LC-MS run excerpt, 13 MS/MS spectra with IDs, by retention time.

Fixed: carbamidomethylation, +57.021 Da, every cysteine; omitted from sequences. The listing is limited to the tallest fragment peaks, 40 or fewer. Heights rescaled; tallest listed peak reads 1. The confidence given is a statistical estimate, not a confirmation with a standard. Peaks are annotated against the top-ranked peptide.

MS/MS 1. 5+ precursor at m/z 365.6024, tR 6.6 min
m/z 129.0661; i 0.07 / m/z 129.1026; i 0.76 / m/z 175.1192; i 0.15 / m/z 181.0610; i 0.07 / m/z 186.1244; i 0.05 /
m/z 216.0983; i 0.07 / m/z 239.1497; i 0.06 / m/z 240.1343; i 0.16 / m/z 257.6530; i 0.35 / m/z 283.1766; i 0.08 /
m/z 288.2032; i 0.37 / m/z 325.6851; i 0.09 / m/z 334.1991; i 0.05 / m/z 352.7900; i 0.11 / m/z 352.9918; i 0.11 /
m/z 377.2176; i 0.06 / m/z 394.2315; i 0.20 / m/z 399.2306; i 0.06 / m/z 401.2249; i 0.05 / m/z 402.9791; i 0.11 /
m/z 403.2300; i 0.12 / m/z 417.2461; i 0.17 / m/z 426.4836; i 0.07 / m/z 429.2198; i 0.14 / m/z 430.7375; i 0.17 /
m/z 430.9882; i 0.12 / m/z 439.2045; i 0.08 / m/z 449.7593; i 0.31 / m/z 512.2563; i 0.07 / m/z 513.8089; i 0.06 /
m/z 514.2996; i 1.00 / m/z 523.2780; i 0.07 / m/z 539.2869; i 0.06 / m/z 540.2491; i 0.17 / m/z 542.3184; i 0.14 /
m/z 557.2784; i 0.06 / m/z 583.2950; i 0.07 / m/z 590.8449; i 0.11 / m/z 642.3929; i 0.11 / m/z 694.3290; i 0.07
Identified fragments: 514.2996 -> y4 | 288.2032 -> y2 | 257.6530 -> y4++ | 449.7593 -> y8++ | 394.2315 -> y11+++ | 417.2461 -> y3 | 175.1192 -> y1 | 429.2198 -> int NRGT | 542.3184 -> y10++ | 642.3929 -> y5 | 590.8449 -> y11++ | 283.1766 -> int PGK | 129.0661 -> int GA | 216.0983 -> b2 | 583.2950 -> b12-NH3++ | 377.2176 -> y6-NH3++ | 513.8089 -> y9++ | 186.1244 -> int GK
Best match: SQNRGTPGKGAQKPELR
ID confidence: confident, 99%

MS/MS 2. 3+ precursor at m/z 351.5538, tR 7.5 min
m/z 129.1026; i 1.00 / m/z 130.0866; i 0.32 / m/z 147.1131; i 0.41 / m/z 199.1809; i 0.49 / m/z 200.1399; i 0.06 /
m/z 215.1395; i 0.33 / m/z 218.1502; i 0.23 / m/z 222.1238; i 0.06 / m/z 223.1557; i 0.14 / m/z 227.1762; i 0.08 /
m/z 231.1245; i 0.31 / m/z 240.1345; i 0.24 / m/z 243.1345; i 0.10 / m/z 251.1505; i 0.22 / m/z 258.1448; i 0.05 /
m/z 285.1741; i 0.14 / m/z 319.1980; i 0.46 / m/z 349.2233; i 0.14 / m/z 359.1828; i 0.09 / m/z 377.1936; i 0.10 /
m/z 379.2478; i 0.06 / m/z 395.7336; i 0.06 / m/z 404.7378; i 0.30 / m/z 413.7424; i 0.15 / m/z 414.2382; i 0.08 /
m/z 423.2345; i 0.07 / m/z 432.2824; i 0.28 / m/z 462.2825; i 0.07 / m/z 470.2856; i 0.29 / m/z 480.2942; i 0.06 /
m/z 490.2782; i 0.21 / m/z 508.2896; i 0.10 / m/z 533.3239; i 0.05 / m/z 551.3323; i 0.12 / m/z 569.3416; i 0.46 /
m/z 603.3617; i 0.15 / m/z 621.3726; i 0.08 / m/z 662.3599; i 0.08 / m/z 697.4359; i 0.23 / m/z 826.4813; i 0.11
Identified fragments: 129.1026 -> y1-H2O | 199.1809 -> a2 | 569.3416 -> y5 | 319.1980 -> y3 | 147.1131 -> y1 | 215.1395 -> int IT | 130.0866 -> y1-NH3 | 404.7378 -> y7-H2O++ | 470.2856 -> y8++ | 432.2824 -> y4 | 240.1345 -> int EK-H2O | 697.4359 -> y6 | 218.1502 -> y2 | 251.1505 -> int HI | 413.7424 -> y7++ | 603.3617 -> b5-H2O | 223.1557 -> int HI-CO | 349.2233 -> y6++ | 285.1741 -> y5++ | 551.3323 -> y5-H2O | 826.4813 -> y7 | 508.2896 -> int LEKH | 243.1345 -> int LE | 227.1762 -> b2 | 621.3726 -> b5 | 423.2345 -> int HITA | 200.1399 -> y2-H2O | 379.2478 -> int KHI | 480.2942 -> int KHIT | 258.1448 -> int EK
Best match: LLEKHITAK
ID confidence: confident, 99%

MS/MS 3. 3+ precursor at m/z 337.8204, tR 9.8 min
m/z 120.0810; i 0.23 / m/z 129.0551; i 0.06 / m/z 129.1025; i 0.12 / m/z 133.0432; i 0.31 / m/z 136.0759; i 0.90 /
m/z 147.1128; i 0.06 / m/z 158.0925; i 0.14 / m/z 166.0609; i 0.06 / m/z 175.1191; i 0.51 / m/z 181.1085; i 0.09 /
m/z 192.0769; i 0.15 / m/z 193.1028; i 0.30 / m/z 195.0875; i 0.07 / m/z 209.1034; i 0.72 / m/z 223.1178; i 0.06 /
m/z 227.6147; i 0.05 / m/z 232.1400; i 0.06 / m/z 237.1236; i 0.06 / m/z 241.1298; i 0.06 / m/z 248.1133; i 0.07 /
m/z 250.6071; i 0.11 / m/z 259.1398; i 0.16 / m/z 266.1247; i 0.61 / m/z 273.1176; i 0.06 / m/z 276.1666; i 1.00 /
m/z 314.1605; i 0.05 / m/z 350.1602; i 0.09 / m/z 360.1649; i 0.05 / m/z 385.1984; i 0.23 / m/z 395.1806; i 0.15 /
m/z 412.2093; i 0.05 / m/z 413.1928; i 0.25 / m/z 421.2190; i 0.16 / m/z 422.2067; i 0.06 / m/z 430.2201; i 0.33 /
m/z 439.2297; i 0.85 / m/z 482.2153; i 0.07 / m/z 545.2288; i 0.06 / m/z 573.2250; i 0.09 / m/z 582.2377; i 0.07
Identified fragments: 276.1666 -> y2 | 136.0759 -> imm(Y) | 439.2297 -> y3 | 209.1034 -> b2 | 266.1247 -> b3 | 175.1191 -> y1 | 133.0432 -> imm(C(cam)) | 413.1928 -> b4 | 385.1984 -> a4 | 120.0810 -> imm(F) | 259.1398 -> y2-NH3 | 421.2190 -> y3-H2O | 395.1806 -> b4-H2O | 158.0925 -> y1-NH3 | 573.2250 -> b5 | 181.1085 -> a2 | 195.0875 -> int HG | 248.1133 -> b3-H2O | 582.2377 -> y4-NH3 | 545.2288 -> a5 | 422.2067 -> y3-NH3
Best match: AHGFCYTR
ID confidence: confident, 99%

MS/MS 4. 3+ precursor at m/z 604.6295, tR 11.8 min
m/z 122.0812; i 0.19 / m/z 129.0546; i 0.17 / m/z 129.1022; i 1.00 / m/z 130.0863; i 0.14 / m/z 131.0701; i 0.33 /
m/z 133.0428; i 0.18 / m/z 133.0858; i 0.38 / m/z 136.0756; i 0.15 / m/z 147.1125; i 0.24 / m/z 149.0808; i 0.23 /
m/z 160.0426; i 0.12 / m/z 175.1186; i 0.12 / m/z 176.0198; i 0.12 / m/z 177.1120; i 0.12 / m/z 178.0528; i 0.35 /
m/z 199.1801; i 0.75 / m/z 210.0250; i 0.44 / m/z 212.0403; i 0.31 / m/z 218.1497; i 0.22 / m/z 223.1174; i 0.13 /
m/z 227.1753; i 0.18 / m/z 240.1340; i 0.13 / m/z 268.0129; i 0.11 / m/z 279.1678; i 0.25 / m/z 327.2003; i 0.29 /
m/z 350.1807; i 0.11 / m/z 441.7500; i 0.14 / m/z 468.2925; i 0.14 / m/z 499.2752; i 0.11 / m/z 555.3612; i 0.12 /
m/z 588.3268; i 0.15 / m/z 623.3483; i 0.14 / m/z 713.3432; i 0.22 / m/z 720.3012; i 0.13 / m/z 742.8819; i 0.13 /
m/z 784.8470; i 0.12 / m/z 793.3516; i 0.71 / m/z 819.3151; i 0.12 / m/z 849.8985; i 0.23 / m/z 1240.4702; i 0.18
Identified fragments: 129.1022 -> y1-H2O | 199.1801 -> a2 | 793.3516 -> y12++ | 147.1125 -> y1 | 849.8985 -> y13++ | 218.1497 -> y2 | 713.3432 -> y11++ | 133.0428 -> imm(C(cam)) | 227.1753 -> b2 | 136.0756 -> imm(Y) | 130.0863 -> y1-NH3 | 784.8470 -> y12-NH3++
Best match: LLCMQRQDEYEKAK
ID confidence: fairly confident, 90%

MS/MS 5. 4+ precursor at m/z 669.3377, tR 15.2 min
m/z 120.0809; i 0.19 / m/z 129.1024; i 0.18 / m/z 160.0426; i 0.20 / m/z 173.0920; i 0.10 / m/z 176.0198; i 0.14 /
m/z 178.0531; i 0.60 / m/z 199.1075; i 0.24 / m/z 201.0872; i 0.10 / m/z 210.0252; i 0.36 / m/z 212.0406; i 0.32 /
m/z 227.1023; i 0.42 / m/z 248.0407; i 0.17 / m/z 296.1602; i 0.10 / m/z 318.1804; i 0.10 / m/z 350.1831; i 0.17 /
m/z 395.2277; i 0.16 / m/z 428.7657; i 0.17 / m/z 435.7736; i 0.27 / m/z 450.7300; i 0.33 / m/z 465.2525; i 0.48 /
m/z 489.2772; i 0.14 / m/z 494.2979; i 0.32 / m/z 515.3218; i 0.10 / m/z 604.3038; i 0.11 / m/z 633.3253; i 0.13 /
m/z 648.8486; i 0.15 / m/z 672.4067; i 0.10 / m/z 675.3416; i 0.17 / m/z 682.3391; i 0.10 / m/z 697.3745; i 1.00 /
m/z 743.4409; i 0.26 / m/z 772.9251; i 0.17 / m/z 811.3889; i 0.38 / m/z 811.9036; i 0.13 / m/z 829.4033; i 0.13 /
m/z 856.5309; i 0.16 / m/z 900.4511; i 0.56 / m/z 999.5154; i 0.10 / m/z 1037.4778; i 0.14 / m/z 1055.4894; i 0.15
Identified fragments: 697.3745 -> y13++ | 900.4511 -> y8 | 465.2525 -> y13+++ | 227.1023 -> int EP | 811.3889 -> b7-H2O | 450.7300 -> y8++ | 494.2979 -> int PPTVV | 199.1075 -> int PT | 129.1024 -> y1-H2O | 675.3416 -> y6 | 395.2277 -> int PPTV | 1055.4894 -> b9 | 648.8486 -> y12++ | 489.2772 -> y4 | 1037.4778 -> b9-H2O | 604.3038 -> y5 | 296.1602 -> b3-H2O | 682.3391 -> b6-H2O | 173.0920 -> a2 | 999.5154 -> y9 | 201.0872 -> b2
Best match: EALEKEEPEPEPPTVVPQADEGRK
ID confidence: fairly confident, 90%

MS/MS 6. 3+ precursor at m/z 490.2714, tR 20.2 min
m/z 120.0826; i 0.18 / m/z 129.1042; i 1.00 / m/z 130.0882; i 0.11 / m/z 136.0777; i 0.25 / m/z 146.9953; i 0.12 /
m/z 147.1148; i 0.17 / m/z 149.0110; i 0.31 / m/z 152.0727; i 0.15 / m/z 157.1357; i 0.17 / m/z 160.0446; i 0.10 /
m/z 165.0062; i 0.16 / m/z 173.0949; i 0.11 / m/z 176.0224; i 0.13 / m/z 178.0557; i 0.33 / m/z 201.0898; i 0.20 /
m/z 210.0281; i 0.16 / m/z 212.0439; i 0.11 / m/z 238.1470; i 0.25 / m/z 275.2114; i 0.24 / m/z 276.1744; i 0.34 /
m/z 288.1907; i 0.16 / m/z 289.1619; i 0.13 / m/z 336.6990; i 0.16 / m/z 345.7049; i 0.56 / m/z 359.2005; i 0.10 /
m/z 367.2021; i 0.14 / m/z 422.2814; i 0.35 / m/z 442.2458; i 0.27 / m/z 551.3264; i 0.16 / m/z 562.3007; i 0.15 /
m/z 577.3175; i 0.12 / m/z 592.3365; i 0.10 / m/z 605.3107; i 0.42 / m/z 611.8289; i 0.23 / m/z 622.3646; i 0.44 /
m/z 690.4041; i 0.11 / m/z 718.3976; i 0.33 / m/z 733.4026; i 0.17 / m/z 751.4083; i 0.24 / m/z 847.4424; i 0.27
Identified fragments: 129.1042 -> y1-H2O | 622.3646 -> y5 | 605.3107 -> b5 | 422.2814 -> y3 | 276.1744 -> int FK | 718.3976 -> b6 | 442.2458 -> b4 | 847.4424 -> b7 | 136.0777 -> imm(Y) | 751.4083 -> y6 | 275.2114 -> y2 | 201.0898 -> int EA | 120.0826 -> imm(F) | 147.1148 -> y1 | 733.4026 -> y6-H2O | 551.3264 -> y4 | 367.2021 -> y6-H2O++ | 577.3175 -> a5 | 130.0882 -> y1-NH3 | 690.4041 -> a6 | 173.0949 -> int EA-CO | 592.3365 -> y9++
Best match: DGIRYLEAEFKK
ID confidence: fairly confident, 90%

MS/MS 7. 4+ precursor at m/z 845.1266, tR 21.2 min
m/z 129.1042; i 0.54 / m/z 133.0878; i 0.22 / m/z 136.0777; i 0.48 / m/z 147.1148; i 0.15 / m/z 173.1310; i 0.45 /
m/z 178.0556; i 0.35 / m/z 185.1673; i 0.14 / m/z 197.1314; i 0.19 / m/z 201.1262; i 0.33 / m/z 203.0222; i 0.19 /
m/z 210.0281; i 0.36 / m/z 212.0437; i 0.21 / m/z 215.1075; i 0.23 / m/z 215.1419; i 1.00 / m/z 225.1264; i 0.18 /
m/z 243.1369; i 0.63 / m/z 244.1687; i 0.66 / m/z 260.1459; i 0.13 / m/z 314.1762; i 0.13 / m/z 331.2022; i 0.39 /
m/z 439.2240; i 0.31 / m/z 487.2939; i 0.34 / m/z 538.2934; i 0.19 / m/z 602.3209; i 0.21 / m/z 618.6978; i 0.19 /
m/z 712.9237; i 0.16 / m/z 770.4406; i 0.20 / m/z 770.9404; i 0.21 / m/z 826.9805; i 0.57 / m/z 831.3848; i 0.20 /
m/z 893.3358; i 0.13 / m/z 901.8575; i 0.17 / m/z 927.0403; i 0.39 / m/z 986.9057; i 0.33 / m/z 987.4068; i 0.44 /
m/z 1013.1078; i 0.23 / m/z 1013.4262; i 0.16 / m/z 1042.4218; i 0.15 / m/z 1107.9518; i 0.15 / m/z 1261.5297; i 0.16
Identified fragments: 215.1419 -> a2 | 244.1687 -> y2 | 243.1369 -> b2 | 129.1042 -> y1-H2O | 136.0777 -> imm(Y) | 987.4068 -> y19++ iso1 | 331.2022 -> y3 | 487.2939 -> y5 | 986.9057 -> y19++ | 439.2240 -> b4-H2O | 602.3209 -> y6 | 538.2934 -> b5-H2O | 225.1264 -> b2-H2O | 901.8575 -> y17++ | 1261.5297 -> y13 | 1042.4218 -> y20-NH3++ | 1107.9518 -> y21++ | 147.1148 -> y1 | 314.1762 -> y3-NH3 | 260.1459 -> int MK | 893.3358 -> y17-NH3++
Best match: ELVDVMKNAYNQGLECDHGDEEGGDDGVSPK
ID confidence: fairly confident, 90%

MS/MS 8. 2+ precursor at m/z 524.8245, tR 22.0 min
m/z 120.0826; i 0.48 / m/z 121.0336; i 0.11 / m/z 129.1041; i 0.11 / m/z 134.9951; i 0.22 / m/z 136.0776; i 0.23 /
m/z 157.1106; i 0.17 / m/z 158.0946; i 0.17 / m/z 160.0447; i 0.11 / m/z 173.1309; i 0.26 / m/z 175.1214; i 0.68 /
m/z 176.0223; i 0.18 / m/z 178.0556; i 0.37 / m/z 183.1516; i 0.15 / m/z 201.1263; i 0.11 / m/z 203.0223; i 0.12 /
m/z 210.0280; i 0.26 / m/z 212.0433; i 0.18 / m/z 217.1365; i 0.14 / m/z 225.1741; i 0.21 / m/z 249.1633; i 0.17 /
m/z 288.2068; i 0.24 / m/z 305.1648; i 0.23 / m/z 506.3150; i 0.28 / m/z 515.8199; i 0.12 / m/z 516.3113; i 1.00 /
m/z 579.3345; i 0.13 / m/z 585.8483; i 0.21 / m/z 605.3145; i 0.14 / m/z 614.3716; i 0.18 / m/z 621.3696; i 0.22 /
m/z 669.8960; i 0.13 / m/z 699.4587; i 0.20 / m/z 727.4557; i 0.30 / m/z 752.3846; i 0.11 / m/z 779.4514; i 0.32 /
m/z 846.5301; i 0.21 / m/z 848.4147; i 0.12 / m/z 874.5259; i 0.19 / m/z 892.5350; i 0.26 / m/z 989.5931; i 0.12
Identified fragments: 516.3113 -> parent-NH3++ | 175.1214 -> y1 | 120.0826 -> imm(F) | 779.4514 -> y7 | 727.4557 -> b7 | 173.1309 -> int IS-CO | 892.5350 -> y8 | 305.1648 -> y2-NH3 | 846.5301 -> a8 | 699.4587 -> a7 | 874.5259 -> b8 | 614.3716 -> b6 | 157.1106 -> y1-H2O | 158.0946 -> y1-NH3 | 579.3345 -> y5 | 515.8199 -> parent-H2O++ | 201.1263 -> int IS
Best match: RISIGSLFR
ID confidence: fairly confident, 90%

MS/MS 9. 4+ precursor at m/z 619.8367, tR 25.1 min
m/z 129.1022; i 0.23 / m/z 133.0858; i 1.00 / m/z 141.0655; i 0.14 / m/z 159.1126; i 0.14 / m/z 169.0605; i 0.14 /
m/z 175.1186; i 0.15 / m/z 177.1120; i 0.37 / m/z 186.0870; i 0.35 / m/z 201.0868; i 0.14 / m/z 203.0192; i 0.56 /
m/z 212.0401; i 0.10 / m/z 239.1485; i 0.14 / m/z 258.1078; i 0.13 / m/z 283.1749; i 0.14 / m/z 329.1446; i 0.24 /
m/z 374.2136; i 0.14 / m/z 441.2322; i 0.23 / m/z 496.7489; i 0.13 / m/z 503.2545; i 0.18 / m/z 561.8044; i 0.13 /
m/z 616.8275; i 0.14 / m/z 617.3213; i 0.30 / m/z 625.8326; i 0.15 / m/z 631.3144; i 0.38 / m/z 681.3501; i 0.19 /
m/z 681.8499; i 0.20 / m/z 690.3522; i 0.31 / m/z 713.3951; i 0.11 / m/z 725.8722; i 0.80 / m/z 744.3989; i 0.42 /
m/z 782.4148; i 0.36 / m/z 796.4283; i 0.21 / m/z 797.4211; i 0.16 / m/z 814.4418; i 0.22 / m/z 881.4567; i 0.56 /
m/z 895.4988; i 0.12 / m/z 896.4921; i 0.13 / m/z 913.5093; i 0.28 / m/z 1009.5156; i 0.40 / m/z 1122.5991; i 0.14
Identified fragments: 725.8722 -> y12++ | 881.4567 -> y7 | 744.3989 -> y6 | 1009.5156 -> y8 | 631.3144 -> y5 | 782.4148 -> y13++ | 186.0870 -> b2 | 690.3522 -> y11++ | 617.3213 -> y10-NH3++ | 913.5093 -> b9 | 329.1446 -> int AEQ | 441.2322 -> y7++ | 814.4418 -> b8 | 796.4283 -> b8-H2O | 681.8499 -> y11-H2O++ iso1 | 681.3501 -> y11-H2O++ | 503.2545 -> y4 | 797.4211 -> b8-NH3 | 625.8326 -> y10++ | 175.1186 -> y1 | 169.0605 -> b2-NH3 | 201.0868 -> int AE | 1122.5991 -> y9 | 374.2136 -> y3 | 616.8275 -> y10-H2O++ | 561.8044 -> y9++ | 496.7489 -> y8-NH3++ | 258.1078 -> int EQ | 895.4988 -> b9-H2O | 713.3951 -> b7
Best match: ANATNKLTVIAEQIQHLQEQAR
ID confidence: confident, 99%

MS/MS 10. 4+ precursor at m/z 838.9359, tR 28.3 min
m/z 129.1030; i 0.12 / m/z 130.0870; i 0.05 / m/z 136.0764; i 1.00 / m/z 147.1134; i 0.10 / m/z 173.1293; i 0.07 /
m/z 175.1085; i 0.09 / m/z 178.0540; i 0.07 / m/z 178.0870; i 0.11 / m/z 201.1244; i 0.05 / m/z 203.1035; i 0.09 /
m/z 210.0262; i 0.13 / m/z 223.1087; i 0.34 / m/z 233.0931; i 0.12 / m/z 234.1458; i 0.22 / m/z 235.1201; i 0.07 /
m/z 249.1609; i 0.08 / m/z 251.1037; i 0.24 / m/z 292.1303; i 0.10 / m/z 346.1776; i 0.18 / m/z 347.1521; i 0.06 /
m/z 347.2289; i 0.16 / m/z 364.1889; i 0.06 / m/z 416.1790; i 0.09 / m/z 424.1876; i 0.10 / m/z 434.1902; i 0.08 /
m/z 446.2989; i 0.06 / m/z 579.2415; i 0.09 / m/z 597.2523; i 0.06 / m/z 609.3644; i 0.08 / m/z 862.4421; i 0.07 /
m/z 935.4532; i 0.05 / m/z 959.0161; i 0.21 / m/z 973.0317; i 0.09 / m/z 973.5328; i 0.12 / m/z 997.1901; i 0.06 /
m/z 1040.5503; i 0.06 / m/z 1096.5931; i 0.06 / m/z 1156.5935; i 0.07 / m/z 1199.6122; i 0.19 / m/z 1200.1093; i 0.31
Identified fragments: 136.0764 -> imm(Y) | 223.1087 -> a2 | 251.1037 -> b2 | 234.1458 -> y2 | 346.1776 -> b3-H2O | 347.2289 -> y3 | 129.1030 -> y1-H2O | 233.0931 -> b2-H2O | 147.1134 -> y1 | 292.1303 -> int YQ | 609.3644 -> y5 | 173.1293 -> int SL-CO | 862.4421 -> y15++ | 235.1201 -> int PH | 446.2989 -> y4 | 997.1901 -> y25+++ | 364.1889 -> b3 | 201.1244 -> int SL | 130.0870 -> y1-NH3
Best match: YSLYQCPHLLLLQGYSQQHDSLVYVLSK
ID confidence: fairly confident, 90%

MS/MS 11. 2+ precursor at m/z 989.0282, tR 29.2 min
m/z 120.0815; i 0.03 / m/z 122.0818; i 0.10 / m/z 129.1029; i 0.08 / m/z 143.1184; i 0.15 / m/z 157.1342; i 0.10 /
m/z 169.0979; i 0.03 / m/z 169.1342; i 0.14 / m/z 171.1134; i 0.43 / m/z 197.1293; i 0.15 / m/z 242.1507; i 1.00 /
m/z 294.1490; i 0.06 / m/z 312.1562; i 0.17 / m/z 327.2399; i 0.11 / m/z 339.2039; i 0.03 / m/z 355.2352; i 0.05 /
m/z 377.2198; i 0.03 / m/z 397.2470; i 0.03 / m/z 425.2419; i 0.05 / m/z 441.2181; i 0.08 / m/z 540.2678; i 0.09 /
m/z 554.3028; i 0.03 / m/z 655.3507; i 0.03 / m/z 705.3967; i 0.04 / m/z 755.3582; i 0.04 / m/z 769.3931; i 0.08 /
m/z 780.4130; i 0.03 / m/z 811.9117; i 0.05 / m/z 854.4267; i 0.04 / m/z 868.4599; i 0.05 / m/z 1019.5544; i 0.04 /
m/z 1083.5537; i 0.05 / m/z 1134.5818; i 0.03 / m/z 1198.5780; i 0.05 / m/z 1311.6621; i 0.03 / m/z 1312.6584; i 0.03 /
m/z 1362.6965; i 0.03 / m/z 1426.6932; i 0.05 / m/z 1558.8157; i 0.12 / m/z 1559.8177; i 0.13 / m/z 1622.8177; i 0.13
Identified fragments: 242.1507 -> b3 | 171.1134 -> b2 | 312.1562 -> int PVD | 143.1184 -> a2 | 197.1293 -> int PV | 169.1342 -> int PV-CO | 1559.8177 -> y14-CH4SO iso1 | 1622.8177 -> y14 | 1558.8157 -> y14-CH4SO | 327.2399 -> a4 | 540.2678 -> int PVDLD | 129.1029 -> y1-H2O | 441.2181 -> y3 | 769.3931 -> y6 | 294.1490 -> y2 | 811.9117 -> y14++ | 1198.5780 -> y10 | 355.2352 -> b4 | 1083.5537 -> y9 | 868.4599 -> y7 | 1426.6932 -> y12 | 425.2419 -> int IPVD | 705.3967 -> y6-CH4SO | 1019.5544 -> y9-CH4SO | 1362.6965 -> y12-CH4SO | 1134.5818 -> y10-CH4SO | 655.3507 -> y5 | 377.2198 -> y3-CH4SO | 554.3028 -> y4 | 1312.6584 -> y11 iso1 | 120.0815 -> imm(F) | 1311.6621 -> y11
Best match: GIAIPVDLDSQVNTLFM(ox)K
ID confidence: confident, 99%

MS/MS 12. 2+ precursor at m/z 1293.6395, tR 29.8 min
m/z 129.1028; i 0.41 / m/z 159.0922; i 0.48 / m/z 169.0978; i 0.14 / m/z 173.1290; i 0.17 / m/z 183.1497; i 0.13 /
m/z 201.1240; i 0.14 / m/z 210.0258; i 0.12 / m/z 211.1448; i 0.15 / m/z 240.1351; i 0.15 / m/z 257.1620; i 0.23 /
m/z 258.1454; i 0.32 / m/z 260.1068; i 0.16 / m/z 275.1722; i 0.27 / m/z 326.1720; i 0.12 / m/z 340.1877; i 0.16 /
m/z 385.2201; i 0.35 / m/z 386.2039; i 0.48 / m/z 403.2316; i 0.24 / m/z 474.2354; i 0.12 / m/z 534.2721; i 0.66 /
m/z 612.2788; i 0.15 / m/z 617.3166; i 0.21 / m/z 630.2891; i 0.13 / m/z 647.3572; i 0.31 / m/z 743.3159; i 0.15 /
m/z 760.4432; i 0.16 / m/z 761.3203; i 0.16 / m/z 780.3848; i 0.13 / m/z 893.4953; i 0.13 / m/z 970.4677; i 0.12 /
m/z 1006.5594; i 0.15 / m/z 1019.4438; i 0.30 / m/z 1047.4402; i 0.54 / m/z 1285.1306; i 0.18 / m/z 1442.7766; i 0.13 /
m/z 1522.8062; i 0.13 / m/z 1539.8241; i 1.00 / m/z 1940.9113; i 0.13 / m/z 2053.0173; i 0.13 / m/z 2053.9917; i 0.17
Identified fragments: 1539.8241 -> y14 | 534.2721 -> y4 | 1047.4402 -> b9 | 159.0922 -> imm(W) | 386.2039 -> y3-NH3 | 129.1028 -> y1-H2O | 385.2201 -> y3-H2O | 258.1454 -> y2-NH3 | 647.3572 -> y5 | 1019.4438 -> a9 | 275.1722 -> y2 | 403.2316 -> y3 | 257.1620 -> y2-H2O | 1285.1306 -> parent-NH3++ | 173.1290 -> a2 | 260.1068 -> int MQ | 760.4432 -> y6 | 201.1240 -> b2 | 1442.7766 -> y13 | 1522.8062 -> y14-NH3 | 630.2891 -> b6-H2O | 474.2354 -> b4 | 970.4677 -> b18++
Best match: SIWSSSMMHPGPSALEQLLMQQK
ID confidence: fairly confident, 90%

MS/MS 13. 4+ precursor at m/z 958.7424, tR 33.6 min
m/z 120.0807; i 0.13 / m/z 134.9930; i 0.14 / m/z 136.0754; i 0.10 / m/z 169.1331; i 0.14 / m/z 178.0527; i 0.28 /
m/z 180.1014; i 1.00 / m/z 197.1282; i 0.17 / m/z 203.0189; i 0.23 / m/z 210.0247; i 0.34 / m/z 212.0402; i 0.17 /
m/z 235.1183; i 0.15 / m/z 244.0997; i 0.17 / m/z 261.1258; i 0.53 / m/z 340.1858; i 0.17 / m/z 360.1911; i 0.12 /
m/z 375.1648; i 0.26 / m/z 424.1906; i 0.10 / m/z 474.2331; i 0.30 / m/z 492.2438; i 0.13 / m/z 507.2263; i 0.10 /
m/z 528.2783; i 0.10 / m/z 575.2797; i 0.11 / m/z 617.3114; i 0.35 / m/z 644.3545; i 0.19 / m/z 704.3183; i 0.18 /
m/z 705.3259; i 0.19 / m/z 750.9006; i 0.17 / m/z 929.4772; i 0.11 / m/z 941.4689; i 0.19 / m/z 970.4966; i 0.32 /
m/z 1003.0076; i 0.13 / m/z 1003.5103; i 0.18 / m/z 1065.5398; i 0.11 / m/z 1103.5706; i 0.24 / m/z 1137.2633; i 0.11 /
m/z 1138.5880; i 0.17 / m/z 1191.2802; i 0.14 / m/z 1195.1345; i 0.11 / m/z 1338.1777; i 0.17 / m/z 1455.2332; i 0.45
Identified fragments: 261.1258 -> b2 | 1455.2332 -> y26++ | 970.4966 -> y26+++ | 644.3545 -> y5 | 1003.5103 -> y27+++ | 750.9006 -> y13++ | 1138.5880 -> y20++ | 197.1282 -> b2-CH4SO | 1338.1777 -> y24++ | 1191.2802 -> y32+++ | 1003.0076 -> y17++ | 120.0807 -> imm(F) | 360.1911 -> b3-CH4SO | 1195.1345 -> y21++ | 1065.5398 -> y29+++ | 929.4772 -> y16++ | 136.0754 -> imm(Y) | 424.1906 -> b3 | 507.2263 -> b4-H2O
Best match: IM(ox)YTLVSVPHGNDIASLFELDATTLQRADCLVPR
ID confidence: fairly confident, 90%

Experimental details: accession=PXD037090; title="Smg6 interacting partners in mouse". The specimen is from Mus musculus. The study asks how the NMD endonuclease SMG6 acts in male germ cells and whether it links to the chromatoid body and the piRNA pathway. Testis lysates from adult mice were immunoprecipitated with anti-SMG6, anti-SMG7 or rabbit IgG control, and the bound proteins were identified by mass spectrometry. Conditions of this sample: material: testis lysate; treatment: immunoprecipitation with anti-SMG7. Digestion enzyme: trypsin. Tandem mass spectra were obtained on LTQ Orbitrap Elite by means of HCD fragmentation.